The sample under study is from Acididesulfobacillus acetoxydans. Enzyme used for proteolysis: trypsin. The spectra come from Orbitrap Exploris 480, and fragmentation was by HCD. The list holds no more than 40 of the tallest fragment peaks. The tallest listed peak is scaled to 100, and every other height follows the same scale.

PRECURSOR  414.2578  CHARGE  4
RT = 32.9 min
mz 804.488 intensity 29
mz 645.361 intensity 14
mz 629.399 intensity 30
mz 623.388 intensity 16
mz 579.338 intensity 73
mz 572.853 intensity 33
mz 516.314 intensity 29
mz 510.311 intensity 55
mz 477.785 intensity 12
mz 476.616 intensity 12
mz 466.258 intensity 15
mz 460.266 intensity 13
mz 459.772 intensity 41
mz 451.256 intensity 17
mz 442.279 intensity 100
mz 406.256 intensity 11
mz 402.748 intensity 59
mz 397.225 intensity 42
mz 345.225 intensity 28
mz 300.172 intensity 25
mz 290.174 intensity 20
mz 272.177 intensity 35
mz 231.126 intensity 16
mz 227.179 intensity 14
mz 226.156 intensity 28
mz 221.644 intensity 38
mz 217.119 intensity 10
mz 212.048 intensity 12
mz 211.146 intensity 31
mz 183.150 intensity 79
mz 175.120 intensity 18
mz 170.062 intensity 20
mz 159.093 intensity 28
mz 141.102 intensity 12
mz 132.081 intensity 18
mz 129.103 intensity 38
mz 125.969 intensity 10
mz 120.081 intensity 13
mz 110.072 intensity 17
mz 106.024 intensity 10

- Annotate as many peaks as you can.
  y4 at 442.279; a2 at 183.150; y5 at 579.338; y7^2+ at 402.748; b4 at 510.311; b3 at 397.225; y8^2+ at 459.772; y4^2+ at 221.644; int IW-28 at 272.177; y10^2+ at 572.853; b2 at 211.146; y11^2+ at 629.399; y9^2+ at 516.314; y7 at 804.488; int PK at 226.156; y3 at 345.225; imm W at 159.093; int IW at 300.172; y5^2+ at 290.174; y1 at 175.120; imm H at 110.072; y8-17^2+ at 451.256; b5 at 623.388; int LL at 227.179; int PKHP at 460.266

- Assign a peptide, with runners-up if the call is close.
  PIWLLLNPKHPAVR, confident